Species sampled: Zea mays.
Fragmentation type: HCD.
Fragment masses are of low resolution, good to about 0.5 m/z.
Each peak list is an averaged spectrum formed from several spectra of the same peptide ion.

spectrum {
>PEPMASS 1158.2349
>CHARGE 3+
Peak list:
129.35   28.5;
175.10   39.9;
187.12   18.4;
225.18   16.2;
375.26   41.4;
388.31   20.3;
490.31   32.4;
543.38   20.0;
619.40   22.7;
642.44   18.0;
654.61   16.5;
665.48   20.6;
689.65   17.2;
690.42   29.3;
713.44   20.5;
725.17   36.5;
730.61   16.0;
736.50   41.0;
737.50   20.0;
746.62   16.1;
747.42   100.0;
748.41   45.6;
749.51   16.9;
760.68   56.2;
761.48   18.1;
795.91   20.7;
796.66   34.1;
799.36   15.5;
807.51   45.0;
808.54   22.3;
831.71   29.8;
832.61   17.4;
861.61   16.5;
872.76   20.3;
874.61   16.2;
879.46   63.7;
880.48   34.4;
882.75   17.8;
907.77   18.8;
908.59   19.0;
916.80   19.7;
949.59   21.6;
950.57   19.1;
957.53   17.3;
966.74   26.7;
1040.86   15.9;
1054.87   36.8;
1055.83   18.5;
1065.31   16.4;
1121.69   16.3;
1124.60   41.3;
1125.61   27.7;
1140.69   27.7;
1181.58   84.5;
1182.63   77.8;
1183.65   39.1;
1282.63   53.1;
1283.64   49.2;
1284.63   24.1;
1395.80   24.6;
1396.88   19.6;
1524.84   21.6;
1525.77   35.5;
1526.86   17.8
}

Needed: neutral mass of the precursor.
Result 3471.683 Da; calc: (m/z − 1.00728) × 3.

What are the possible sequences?
  GEEQVVAPKPEAAAAAAATSVELTGFVMGAEDAER (confidence 0.99)

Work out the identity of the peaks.
175.10 = y1+, 375.26 = y3+, 490.31 = y4+, 619.40 = y5+, 690.42 = y6+, 747.42 = y7+, 1124.60 = y10+, 1181.58 = y11+, 1282.63 = y12+, 1395.80 = y13+, 1524.84 = y14+, 187.12 = b2+, 543.38 = b5+, 642.44 = b6+, 713.44 = b7+, 689.65 = b14++, 725.17 = b15++, 760.68 = b16++, 795.91 = b17++, 831.71 = b18++, 748.41 = y7+ iso1, 1125.61 = y10+ iso1, 1182.63 = y11+ iso1, 1283.64 = y12+ iso1, 1396.88 = y13+ iso1

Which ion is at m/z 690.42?
The peak at m/z 690.42 is the ion y6+, which here means the last 6 residues (AEDAER), charge 1+.

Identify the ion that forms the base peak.
The ion y7+ accounts for m/z 747.42: the last 7 residues (GAEDAER), charge 1+.